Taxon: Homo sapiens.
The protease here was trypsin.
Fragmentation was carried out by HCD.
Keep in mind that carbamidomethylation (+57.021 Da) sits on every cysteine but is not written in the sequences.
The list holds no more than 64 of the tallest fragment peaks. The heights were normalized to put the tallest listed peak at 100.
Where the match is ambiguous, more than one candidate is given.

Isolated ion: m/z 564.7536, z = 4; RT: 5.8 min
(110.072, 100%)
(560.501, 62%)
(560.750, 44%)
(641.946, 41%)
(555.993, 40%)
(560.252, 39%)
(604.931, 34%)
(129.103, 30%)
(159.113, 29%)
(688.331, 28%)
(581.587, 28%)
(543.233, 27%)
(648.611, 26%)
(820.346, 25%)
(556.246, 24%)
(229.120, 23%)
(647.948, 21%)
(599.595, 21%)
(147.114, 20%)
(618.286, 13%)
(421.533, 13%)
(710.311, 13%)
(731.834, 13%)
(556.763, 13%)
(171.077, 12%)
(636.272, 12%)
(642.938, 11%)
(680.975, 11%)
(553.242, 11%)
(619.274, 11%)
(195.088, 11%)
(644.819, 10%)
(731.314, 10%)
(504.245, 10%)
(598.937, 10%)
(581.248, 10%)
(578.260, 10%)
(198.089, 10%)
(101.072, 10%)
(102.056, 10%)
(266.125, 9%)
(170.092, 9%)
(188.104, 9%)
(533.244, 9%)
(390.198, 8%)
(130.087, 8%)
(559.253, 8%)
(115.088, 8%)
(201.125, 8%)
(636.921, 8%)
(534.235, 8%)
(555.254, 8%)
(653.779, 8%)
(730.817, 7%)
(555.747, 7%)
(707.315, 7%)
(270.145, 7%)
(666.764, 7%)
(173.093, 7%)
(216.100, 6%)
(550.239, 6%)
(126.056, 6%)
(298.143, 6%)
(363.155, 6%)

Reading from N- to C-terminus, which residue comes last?
Lysine (K)

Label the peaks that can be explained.
* 110.072 = Imm-H
* 560.501 = prec-NH3++++
* 560.750 = prec-NH3++++ 13C
* 560.252 = prec-H2O++++
* 604.931 = y16+++
* 129.103 = y1-H2O
* 543.233 = y9++
* 820.346 = y7
* 229.120 = internal-VE
* 647.948 = y17+++
* 147.114 = y1
* 618.286 = y5
* 710.311 = b13-NH3++
* 680.975 = y18+++
* 195.088 = internal-GH
* 731.314 = y12++ 13C
* 504.245 = y4
* 581.248 = y15+++
* 198.089 = b2-H2O
* 101.072 = a1
* 102.056 = Imm-E
* 266.125 = internal-HQ
* 188.104 = a2
* 390.198 = y3
* 130.087 = y1-NH3
* 201.125 = internal-VE-CO
* 534.235 = y9-H2O++
* 653.779 = y11-NH3++
* 730.817 = y12++
* 216.100 = b2
* 298.143 = b3-NH3

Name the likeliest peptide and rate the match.
QSVEASGHHTHHQSDNNNEK, probability 99%

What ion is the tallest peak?
Identity of m/z 110.072: Imm-H - the immonium ion of histidine.

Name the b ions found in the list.
b2.

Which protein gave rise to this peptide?
DDB1- and CUL4-associated factor 6 (DCAF6, Q58WW2), residues 446 to 465.